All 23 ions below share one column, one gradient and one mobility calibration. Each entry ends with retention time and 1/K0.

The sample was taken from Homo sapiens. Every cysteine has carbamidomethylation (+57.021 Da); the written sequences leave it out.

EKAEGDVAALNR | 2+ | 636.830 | 14.7 min | 0.875
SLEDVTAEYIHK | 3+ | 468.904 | 43.9 min | 0.749
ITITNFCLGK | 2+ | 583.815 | 55.3 min | 0.843
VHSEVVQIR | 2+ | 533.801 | 15.6 min | 0.827
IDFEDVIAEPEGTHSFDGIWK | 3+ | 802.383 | 79.7 min | 0.881
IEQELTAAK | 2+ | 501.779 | 17.1 min | 0.796
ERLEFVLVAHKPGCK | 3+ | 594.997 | 30.0 min | 0.832
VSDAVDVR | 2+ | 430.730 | 14.9 min | 0.747
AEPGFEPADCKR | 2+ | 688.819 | 15.4 min | 0.889
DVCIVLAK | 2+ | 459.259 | 39.5 min | 0.774
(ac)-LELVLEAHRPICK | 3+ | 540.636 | 50.7 min | 0.763
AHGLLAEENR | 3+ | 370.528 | 13.1 min | 0.685
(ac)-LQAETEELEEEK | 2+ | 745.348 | 40.9 min | 0.953
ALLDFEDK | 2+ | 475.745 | 46.2 min | 0.782
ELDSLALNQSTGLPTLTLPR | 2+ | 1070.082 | 79.9 min | 1.157
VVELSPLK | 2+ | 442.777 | 34.5 min | 0.750
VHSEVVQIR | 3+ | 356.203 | 15.7 min | 0.682
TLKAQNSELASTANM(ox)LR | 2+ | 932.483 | 29.8 min | 1.084
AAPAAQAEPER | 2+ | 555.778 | 11.8 min | 0.818
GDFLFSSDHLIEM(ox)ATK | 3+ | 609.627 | 66.8 min | 0.816
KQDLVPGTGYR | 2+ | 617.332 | 20.3 min | 0.881
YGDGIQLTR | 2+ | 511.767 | 28.3 min | 0.809
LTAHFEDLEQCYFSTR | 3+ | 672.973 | 60.5 min | 0.822